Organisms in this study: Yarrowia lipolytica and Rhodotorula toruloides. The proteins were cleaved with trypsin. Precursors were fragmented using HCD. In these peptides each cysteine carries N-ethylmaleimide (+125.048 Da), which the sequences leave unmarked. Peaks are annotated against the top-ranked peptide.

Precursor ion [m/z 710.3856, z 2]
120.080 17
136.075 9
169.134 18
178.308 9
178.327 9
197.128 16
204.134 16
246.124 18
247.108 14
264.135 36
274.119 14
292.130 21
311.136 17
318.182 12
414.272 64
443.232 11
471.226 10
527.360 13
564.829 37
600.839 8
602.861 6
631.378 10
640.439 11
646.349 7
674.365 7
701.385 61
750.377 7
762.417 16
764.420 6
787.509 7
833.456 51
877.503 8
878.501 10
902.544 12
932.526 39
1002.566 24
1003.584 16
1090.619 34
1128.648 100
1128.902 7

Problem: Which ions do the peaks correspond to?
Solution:
631.38: y6
762.42: y7 +M
833.46: y8 +A
932.53: y9 +V
1128.65: y11 +PV
564.83: y11++
292.13: b2 +QY
274.12: b2-H2O
471.23: b4-NH3
264.14: a2
701.39: parent-H2O++
169.13: internal PV-CO
197.13: internal PV
136.08: immonium Y

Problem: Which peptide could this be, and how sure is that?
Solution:
1. QYPVVAMVANLSK [very high]

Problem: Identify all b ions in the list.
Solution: b2.

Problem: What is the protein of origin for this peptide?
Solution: BY PROTMAP: gi|342319282|gb|EGU11231.1| Metallopeptidase MepB [Rhodotorula glutinis ATCC 204091] (FGENESH: predicted gene_1.795, A0A0K3C5I1, Rhodotorula toruloides), residues 511 to 523 (shared; other genes: 3).